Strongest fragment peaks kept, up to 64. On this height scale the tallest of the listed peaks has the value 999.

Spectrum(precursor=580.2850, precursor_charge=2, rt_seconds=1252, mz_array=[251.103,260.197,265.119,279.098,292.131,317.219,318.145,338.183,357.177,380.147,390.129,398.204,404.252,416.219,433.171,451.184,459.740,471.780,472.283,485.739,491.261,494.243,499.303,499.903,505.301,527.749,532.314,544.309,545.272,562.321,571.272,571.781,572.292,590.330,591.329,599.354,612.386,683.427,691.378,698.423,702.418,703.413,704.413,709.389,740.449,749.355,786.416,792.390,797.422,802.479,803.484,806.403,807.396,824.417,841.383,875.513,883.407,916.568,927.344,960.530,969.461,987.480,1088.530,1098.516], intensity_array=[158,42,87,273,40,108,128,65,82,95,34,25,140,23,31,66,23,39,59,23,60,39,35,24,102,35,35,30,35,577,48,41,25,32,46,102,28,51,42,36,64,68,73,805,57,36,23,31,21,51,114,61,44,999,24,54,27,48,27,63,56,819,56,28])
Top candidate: ATYDFGTSGLK (99%)
Share of listed intensity explained: 72%
Neutral mass: 1158.555 Da
Stretches of unproven order: L10-K11
Peak identities:
int. YD-CO: 251.10
y2: 260.20
int. TY: 265.12
int. YD: 279.10
y3: 317.22
b3-H2O: 318.15
int. TYD: 380.15
y4: 404.25
b4-H2O: 433.17
b4: 451.18
y9++: 494.24
y5: 505.30
y6-H2O: 544.31
y6: 562.32
y7-H2O: 691.38
y7: 709.39
y8-H2O: 806.40
y8-NH3: 807.40
y8: 824.42
y9-H2O: 969.46
y9: 987.48
y10: 1088.53

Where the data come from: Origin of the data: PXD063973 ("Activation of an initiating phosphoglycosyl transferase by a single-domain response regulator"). Species: Myxococcus xanthus DK 1622. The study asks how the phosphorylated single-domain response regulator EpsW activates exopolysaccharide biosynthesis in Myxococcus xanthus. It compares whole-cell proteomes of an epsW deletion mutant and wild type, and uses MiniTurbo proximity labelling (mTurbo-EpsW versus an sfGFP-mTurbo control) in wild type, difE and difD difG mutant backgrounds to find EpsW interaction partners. Recorded for this sample: strain: DK1622 background; material: cells. Digestion of the proteins employed trypsin. Acquisition details: instrument Orbitrap Exploris 480, fragmentation HCD.